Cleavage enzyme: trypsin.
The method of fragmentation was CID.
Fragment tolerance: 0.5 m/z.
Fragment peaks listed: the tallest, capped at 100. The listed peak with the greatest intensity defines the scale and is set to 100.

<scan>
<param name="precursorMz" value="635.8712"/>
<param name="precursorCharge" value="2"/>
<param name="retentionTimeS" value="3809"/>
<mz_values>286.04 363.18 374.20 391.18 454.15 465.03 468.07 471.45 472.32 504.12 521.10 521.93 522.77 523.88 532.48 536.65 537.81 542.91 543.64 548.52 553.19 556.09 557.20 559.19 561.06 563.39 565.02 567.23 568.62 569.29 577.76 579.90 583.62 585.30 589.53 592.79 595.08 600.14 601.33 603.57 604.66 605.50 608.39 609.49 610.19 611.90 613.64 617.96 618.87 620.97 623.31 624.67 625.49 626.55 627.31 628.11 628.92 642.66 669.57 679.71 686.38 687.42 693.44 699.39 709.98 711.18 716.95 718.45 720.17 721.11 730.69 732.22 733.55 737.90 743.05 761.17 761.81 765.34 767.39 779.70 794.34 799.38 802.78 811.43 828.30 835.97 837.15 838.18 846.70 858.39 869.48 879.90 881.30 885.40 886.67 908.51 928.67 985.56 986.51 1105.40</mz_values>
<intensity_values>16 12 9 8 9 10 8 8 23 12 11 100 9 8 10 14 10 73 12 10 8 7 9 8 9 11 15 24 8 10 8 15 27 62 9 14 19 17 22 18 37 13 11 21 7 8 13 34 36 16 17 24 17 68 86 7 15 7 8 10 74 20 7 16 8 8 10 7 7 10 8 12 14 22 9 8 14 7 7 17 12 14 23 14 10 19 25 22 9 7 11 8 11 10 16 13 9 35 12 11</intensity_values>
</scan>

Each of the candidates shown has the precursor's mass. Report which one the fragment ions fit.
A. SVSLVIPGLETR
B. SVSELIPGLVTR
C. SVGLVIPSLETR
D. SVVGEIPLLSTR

Choice D (SVVGEIPLLSTR).

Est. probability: 99%
Identified fragments:
- b3, 286.04
- y3, 363.18
- b5-H2O, 454.15
- b5, 472.32
- y10++, 542.91
- b6-H2O, 567.23
- b6, 585.30
- y5, 589.53
- prec-H2O++, 627.31
- y6, 686.38
- y6 13C, 687.42
- a8, 767.39
- y7, 799.38
- b9, 908.51
- y8, 928.67
- y9, 985.56
- y9 13C, 986.51